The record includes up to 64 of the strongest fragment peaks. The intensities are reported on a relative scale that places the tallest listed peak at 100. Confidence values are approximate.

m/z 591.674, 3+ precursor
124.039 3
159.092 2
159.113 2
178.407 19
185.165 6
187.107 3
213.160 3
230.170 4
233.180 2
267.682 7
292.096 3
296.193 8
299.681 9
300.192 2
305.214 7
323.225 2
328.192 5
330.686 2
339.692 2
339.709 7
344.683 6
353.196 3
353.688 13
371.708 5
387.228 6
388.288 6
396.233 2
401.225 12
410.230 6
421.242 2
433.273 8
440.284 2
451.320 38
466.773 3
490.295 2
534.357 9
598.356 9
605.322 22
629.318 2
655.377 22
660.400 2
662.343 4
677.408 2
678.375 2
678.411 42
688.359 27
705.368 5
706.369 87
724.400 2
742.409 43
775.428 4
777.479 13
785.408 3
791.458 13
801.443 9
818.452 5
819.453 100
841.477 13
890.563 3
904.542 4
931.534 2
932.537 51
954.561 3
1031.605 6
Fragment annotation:
ion	m/z
internal VS-CO	159.113
internal LV-CO	185.165
internal VS	187.107
internal LV	213.160
y2-CH4SO++	267.682
internal SGM[Oxidation]	292.096
y3-CH4SO++	296.193
y2++	299.681
internal LVS	300.192
intact tag	305.214
y3++	328.192
y4-CH4SO++	339.709
y4++	371.708
y5++	421.242
b1	433.273
y1	451.320
b2	490.295
y2-CH4SO	534.357
y2	598.356
b3	605.322
y3	655.377
a4	678.375
y4-CH4SO	678.411
b4-H2O	688.359
b4	706.369
y4-H2O	724.400
y4	742.409
y5-CH4SO	777.479
a5	791.458
b5-H2O	801.443
b5	819.453
y5	841.477
y6-CH4SO	890.563
a6	904.542
b6	932.537
y6	954.561
b7	1031.605
Best hit: [TMTpro]-QGDTILVSGM[Oxidation]K[TMTpro], 99%
Mods: a TMTpro tag on the N-terminus, oxidation on M10 and a TMTpro tag on K11
Molecular formula: C64[13C]14H135N15[15N]4O24S
Calculated monoisotopic mass: 1771.9999 Da
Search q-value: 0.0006
Protein: Nuclear pore membrane glycoprotein 210 (NUP210, Q8TEM1)
Protein positions: 202-212
Protein's organism: Homo sapiens
Stretches of unproven order: none

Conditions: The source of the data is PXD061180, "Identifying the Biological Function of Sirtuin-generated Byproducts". Origin (species): Homo sapiens. The sample: strain: HCT116; material: cell lysate; extract: soluble fraction after 48-58 °C heat gradient; multiplexed treatments: water control, O-acetyl-ADP-ribose, ADP-ribose, nicotinamide, NAD, AMP (1 mM each). Digested with trypsin. Which instrument and fragmentation? Orbitrap Fusion Lumos and HCD.